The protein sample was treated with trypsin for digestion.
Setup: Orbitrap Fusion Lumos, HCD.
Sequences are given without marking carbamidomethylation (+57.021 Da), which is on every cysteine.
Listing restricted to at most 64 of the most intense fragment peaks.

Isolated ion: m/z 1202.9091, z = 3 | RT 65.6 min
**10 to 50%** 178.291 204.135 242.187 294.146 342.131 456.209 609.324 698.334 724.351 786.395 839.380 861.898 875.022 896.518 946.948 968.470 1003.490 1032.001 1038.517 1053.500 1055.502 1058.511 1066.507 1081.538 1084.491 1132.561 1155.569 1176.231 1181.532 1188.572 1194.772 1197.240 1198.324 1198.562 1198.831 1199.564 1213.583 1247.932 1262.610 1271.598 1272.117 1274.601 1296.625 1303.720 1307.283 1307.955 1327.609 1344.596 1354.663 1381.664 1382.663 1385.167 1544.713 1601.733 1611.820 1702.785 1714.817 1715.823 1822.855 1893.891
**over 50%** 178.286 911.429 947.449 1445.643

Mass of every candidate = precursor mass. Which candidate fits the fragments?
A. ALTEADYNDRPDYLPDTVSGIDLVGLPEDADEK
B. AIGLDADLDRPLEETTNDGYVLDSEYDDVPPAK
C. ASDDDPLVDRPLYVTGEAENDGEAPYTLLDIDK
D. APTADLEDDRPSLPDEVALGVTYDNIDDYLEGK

D, which is APTADLEDDRPSLPDEVALGVTYDNIDDYLEGK.

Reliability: secure, 99%
Peak labels: 204.135 = y2, 342.131 = PDE internal, 456.209 = b5, 609.324 = y5, 698.334 = b7, 724.351 = y6, 839.380 = y7, 861.898 = b16(2+), 911.429 = b17(2+), 946.948 = b18(2+), 947.449 = b18(2+) 13C, 1003.490 = b19(2+), 1032.001 = b20(2+), 1066.507 = y9, 1081.538 = b21(2+), 1084.491 = b10, 1213.583 = b23(2+), 1344.596 = y11, 1381.664 = b13, 1382.663 = b13 13C, 1445.643 = y12, 1544.713 = y13, 1601.733 = y14, 1714.817 = y15